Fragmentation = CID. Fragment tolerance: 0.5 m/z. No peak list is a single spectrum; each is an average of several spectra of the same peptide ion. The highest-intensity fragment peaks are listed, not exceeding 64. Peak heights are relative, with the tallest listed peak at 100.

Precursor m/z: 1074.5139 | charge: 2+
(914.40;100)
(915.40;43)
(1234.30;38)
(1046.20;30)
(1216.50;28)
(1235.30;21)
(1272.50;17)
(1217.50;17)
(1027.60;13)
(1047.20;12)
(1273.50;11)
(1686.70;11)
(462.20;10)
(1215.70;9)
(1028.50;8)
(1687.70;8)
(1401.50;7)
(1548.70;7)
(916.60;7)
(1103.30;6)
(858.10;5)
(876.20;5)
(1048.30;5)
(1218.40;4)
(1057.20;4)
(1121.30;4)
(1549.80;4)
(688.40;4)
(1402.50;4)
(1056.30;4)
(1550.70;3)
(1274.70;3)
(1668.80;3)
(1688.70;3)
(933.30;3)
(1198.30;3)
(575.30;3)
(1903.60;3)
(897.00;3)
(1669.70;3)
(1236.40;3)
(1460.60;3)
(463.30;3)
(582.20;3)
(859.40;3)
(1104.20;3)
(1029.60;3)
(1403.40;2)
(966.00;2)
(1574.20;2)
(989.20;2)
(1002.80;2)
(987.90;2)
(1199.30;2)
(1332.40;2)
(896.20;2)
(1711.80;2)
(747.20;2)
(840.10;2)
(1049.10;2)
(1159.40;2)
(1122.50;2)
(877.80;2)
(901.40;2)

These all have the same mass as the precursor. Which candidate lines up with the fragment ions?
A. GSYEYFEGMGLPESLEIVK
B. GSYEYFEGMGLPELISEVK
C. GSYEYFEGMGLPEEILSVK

(B)
b and y ions matched: 16 for A, 19 for B and 16 for C.

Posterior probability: 0.99
Fragment matches:
914.40	y8
915.40	y8 M+1
1234.30	b11
1046.20	b9-H2O or y18²⁺
1216.50	b11-H2O
1235.30	b11 M+1
1272.50	y12
1217.50	b11-H2O M+1
1027.60	y9
1273.50	y12 M+1
1686.70	b15
462.20	y4
1215.70	y11
1028.50	y9 M+1
1687.70	b15 M+1
1401.50	y13
1548.70	y14
1103.30	b10-H2O
858.10	b7-H2O
876.20	b7
1121.30	b10
1549.80	y14 M+1
688.40	y6
1402.50	y13 M+1
1668.80	b15-H2O
933.30	b8
575.30	y5
1669.70	b15-H2O M+1
1460.60	b13
463.30	y4 M+1
582.20	b5-H2O
1104.20	b10-H2O M+1
1711.80	y15
747.20	b6
1122.50	b10 M+1